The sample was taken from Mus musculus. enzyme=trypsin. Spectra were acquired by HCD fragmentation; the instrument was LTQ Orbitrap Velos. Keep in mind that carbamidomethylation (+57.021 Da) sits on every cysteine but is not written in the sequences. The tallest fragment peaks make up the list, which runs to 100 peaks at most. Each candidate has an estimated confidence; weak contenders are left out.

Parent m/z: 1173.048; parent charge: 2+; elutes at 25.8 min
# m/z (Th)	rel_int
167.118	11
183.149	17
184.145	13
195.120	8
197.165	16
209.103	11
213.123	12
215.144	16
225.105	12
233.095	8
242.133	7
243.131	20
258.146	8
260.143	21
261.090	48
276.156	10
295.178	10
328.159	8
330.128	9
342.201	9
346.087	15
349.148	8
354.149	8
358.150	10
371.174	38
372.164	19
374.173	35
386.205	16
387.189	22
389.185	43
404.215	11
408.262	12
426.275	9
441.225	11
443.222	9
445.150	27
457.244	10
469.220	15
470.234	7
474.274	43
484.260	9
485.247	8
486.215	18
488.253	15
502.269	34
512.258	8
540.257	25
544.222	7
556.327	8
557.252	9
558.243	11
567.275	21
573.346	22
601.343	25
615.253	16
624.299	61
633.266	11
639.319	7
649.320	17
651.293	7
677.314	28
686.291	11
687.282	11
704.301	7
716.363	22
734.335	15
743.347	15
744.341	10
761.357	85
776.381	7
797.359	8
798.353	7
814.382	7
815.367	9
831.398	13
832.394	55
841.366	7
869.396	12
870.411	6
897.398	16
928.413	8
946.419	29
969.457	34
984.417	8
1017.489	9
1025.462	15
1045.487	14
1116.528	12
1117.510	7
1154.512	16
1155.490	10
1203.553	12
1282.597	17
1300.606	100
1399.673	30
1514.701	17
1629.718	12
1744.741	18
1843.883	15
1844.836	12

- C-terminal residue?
  Lysine, K.

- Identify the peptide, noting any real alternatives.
  KMEIVDDDVPSFHAHGYQEK (99%)

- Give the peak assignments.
  int HA (209.103); int ME-CO (233.095); b2-H2O+ (242.133); y2-H2O+ (258.146); b2+ (260.143); int ME (261.090); y2+ (276.156); int VDD (330.128); int EIV (342.201); int DDD (346.087); int GYQ (349.148); int HGY (358.150); b3-H2O+ (371.174); int SFH (372.164); int MEI (374.173); y3-H2O+ (386.205); y3-NH3+ (387.189); b3+ (389.185); y3+ (404.215); int PSFH (469.220); a4+ (474.274); b4-H2O+ (484.260); b4-NH3+ (485.247); b4+ (502.269); int PSFHA (540.257); y4+ (567.275); a5+ (573.346); b5+ (601.343); y5+ (624.299); int PSFHAH (677.314); b6+ (716.363); y6-H2O+ (743.347); y6+ (761.357); y7-H2O+ (814.382); y14++ (815.367); b7+ (831.398); y7+ (832.394); b8-H2O+ (928.413); b8+ (946.419); y8+ (969.457); a9+ (1017.489); b9+ (1045.487); y9+ (1116.528); y10+ (1203.553); y11-H2O+ (1282.597); y11+ (1300.606); y12+ (1399.673); y13+ (1514.701); y14+ (1629.718); y15+ (1744.741)

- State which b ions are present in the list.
  b2, b3, b4, b5, b6, b7, b8 and b9.

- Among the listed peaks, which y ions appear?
  y2, y3, y4, y5, y6, y7, y8, y9, y10, y11, y12, y13, y14 and y15.

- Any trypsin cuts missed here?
  1 found, after K1.